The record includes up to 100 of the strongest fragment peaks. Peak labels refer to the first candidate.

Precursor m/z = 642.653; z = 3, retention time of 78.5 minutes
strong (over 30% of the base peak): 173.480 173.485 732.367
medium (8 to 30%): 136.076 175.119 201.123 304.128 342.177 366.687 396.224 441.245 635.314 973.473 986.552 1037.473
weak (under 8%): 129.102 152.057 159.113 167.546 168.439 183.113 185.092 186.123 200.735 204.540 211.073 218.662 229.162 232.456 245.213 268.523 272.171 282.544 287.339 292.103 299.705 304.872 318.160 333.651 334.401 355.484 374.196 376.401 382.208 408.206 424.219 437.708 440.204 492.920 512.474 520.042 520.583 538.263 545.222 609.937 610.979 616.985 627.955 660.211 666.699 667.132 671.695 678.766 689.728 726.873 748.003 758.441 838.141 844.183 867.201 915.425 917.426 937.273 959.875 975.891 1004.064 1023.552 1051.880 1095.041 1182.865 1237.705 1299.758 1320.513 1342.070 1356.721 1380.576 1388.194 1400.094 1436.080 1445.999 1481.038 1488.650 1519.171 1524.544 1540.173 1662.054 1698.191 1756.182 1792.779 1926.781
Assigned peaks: 732.367 y6+, 635.314 y5+, 366.687 y6++, 342.177 b4+, 1037.473 y9+, 973.473 y9-CH4SO+, 136.076 imm Y, 175.119 y1+, 441.245 b5+, 424.219 b5-NH3+, 408.206 y7-CH4SO++, 538.263 y4+, 318.160 y5++, 440.204 y7++
Leading candidate: AGVNVSVVYGTM[+15.9949]PPEAYR [highly likely]
Mods: oxidation on M12 | Elemental formula: C85H132N22O27S | Theoretical neutral mass: 1924.9353 Da | Bond coverage: 8 of 17 | Protein match: coproporphyrinogen oxidase (Cpx1, Q9S7V1) | Location: 113-130 | Taxon: Chlamydomonas reinhardtii | Order not shown by the fragments: A1-N4, S6-Y9, G10-T11, E15-Y17

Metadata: The sample analysed here came from Chlamydomonas reinhardtii. Experimental condition: material: soluble secretome of mating gametes; extract: SDS-PAGE gel slice, tryptic digest. Proteolysis was carried out with trypsin. Peptides were fragmented with HCD and the spectra were recorded on Orbitrap Fusion.